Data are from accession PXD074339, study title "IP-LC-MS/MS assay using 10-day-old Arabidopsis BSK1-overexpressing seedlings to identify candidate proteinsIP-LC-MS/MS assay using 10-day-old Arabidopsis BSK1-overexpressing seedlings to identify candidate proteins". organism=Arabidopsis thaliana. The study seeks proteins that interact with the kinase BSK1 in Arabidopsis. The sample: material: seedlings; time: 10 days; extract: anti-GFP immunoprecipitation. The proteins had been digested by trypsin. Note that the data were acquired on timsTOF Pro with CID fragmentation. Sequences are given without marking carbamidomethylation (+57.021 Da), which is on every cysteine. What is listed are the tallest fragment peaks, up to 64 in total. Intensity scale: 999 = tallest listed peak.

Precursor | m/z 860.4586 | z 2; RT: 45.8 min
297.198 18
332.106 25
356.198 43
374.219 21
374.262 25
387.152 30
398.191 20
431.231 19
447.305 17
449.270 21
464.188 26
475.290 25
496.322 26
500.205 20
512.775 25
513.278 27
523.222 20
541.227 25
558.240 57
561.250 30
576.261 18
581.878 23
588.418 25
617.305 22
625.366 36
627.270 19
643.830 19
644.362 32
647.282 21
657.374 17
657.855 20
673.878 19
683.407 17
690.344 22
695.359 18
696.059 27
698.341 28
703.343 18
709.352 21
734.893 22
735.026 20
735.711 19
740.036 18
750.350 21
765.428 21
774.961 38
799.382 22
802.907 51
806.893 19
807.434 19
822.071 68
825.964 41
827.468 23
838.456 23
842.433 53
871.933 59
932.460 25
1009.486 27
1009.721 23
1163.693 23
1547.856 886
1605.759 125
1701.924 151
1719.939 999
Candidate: unassigned
Observed mass: 1718.903 Da